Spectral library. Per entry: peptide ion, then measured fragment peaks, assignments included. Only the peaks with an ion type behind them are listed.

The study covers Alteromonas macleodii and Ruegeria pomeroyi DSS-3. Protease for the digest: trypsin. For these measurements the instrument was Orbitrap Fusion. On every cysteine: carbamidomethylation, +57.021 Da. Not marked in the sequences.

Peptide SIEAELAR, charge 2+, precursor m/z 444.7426
1. 158.092 [8] (y1-NH3+)
2. 173.128 [100] (a2+)
3. 175.119 [46] (y1+)
4. 183.077 [4] (EA-H2O internal)
5. 201.086 [6] (EA internal)
6. 201.123 [16] (b2+)
7. 215.139 [4] (IE-CO internal)
8. 229.133 [4] (y2-NH3+)
9. 243.134 [4] (IE internal)
10. 246.156 [7] (y2+)
11. 330.129 [6] (EAE internal)
12. 359.240 [13] (y3+)
13. 488.282 [19] (y4+)
14. 559.321 [24] (y5+)
15. 670.352 [12] (y6-H2O+)
16. 688.366 [81] (y6+)
17. 888.477 [7] (precursor+)
How sure: 99%

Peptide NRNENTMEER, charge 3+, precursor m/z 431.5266
1. 175.119 [43] (y1+)
2. 271.151 [14] (b2+)
3. 304.161 [77] (y2+)
4. 385.193 [21] (b3+)
5. 415.194 [16] (y3-H2O+)
6. 433.205 [100] (y3+)
7. 486.245 [13] (a4+)
8. 514.237 [21] (b4+)
9. 564.246 [53] (y4+)
10. 628.281 [52] (b5+)
How sure: 99%

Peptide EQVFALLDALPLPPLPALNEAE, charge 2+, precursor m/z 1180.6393
1. 169.096 [5] (PA internal)
2. 201.087 [2] (y2-H2O+)
3. 211.143 [2] (LP internal)
4. 228.133 [5] (QV internal)
5. 240.098 [4] (b2-H2O+)
6. 244.092 [6] (NE internal)
7. 258.107 [6] (b2+)
8. 282.180 [6] (ALP internal)
9. 300.155 [2] (LDA internal)
10. 308.195 [16] (PLP internal)
11. 315.128 [5] (NEA internal)
12. 318.180 [4] (VFA internal)
13. 332.195 [2] (FAL internal)
14. 339.164 [7] (b3-H2O+)
15. 357.175 [6] (b3+)
16. 396.221 [4] (PALN internal)
17. 405.246 [2] (PLPP internal)
18. 428.216 [2] (ALNE internal)
19. 476.285 [7] (PPLPA internal)
20. 486.232 [5] (b4-H2O+)
21. 518.333 [4] (PLPPL internal)
22. 525.265 [7] (PALNE internal)
23. 557.270 [9] (b5-H2O+)
24. 575.280 [6] (b5+)
25. 596.305 [7] (PALNEA internal)
26. 670.353 [7] (b6-H2O+)
27. 688.364 [9] (b6+)
28. 726.333 [3] (y7-NH3+)
29. 743.354 [29] (y7+)
30. 801.445 [5] (b7+)
31. 856.445 [3] (y8+)
32. 916.474 [4] (b8+)
33. 953.490 [6] (y9+)
34. 969.493 [5] (b9-H2O+)
35. 987.511 [18] (b9+)
36. 1033.522 [5] (y10-NH3+)
37. 1050.543 [100] (y10+)
38. 1100.595 [6] (b10+)
39. 1260.673 [13] (y12+)
How sure: 99%

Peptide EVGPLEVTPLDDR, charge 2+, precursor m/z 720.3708
1. 155.081 [34] (GP internal)
2. 175.119 [33] (y1+)
3. 183.149 [25] (PL-CO internal)
4. 201.123 [37] (a2+)
5. 211.108 [13] (b2-H2O+)
6. 211.143 [18] (PL internal)
7. 215.138 [7] (LE-CO internal)
8. 229.118 [9] (b2+)
9. 243.133 [5] (LE internal)
10. 268.165 [20] (GPL internal)
11. 290.145 [64] (y2+)
12. 340.186 [26] (PLE internal)
13. 365.181 [18] (b4-H2O+)
14. 397.208 [24] (GPLE internal)
15. 405.172 [7] (y3+)
16. 439.256 [8] (PLEV internal)
17. 468.281 [10] (a5+)
18. 478.266 [16] (b5-H2O+)
19. 496.276 [8] (b5+)
20. 577.806 [11] (y10++)
21. 598.276 [6] (y5-NH3+)
22. 607.307 [7] (b6-H2O+)
23. 615.309 [79] (y5+)
24. 716.356 [92] (y6+)
25. 815.424 [100] (y7+)
26. 926.457 [15] (y8-H2O+)
27. 944.467 [73] (y8+)
28. 1057.550 [24] (y9+)
29. 1154.602 [13] (y10+)
30. 1211.625 [31] (y11+)
How sure: 99%